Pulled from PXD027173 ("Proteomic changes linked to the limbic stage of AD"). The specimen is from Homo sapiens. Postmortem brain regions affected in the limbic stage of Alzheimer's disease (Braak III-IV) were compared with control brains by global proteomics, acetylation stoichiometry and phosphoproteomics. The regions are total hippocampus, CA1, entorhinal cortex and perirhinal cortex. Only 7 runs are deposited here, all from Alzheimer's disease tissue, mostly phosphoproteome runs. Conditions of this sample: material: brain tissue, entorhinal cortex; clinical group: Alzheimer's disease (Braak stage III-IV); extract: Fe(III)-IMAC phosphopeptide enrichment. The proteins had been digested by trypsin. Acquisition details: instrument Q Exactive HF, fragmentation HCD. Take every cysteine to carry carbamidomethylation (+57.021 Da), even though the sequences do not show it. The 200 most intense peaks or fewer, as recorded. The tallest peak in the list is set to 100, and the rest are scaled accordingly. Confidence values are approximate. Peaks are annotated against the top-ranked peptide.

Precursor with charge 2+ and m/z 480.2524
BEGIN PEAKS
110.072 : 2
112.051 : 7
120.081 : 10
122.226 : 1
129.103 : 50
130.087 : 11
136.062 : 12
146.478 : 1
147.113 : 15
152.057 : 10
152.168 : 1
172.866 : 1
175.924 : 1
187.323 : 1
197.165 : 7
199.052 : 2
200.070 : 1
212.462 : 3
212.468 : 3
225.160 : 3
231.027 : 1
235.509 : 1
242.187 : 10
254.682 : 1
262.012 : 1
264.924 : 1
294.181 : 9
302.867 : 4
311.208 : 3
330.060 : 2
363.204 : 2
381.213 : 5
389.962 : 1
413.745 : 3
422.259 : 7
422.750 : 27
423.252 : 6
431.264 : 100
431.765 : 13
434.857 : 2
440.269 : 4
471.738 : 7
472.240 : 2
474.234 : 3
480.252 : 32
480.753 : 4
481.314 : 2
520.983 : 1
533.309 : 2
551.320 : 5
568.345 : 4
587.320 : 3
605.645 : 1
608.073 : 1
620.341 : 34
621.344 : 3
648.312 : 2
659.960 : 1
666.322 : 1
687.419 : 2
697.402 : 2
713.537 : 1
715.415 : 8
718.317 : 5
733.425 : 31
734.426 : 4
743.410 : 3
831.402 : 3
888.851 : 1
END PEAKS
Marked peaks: 431.264: p-H3PO4 2+ | 129.103: y1-H2O | 620.341: y6-H3PO4 | 480.252: p 2+ | 733.425: y7-H3PO4 | 147.113: y1 | 431.765: p-H3PO4 2+ isotope | 130.087: y1-NH3 | 120.081: F immonium | 242.187: b2 | 294.181: y2 | 715.415: b7-H3PO4 | 471.738: p-NH3 2+ | 551.320: y5 | 718.317: y6 | 381.213: y3 | 734.426: y7-H3PO4 isotope | 480.753: p 2+ isotope | 568.345: b6-H3PO4 | 311.208: b3-H3PO4 | 225.160: b2-NH3 | 831.402: y7 | 621.344: y6-H3PO4 isotope | 533.309: y5-H2O | 363.204: y3-H2O | 648.312: b6-H2O | 472.240: p-NH3 2+ isotope | 666.322: b6
What it could be:
1. KLS[Phospho]GLSFK (0.99)
Molecular formula: C41H71N10O14P
Calculated monoisotopic mass: 958.4889 Da
Bond coverage: 6 of 7
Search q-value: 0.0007
Organism: Homo sapiens
Specificity: one end was not made by the enzyme
Order not shown by the fragments: G4-L5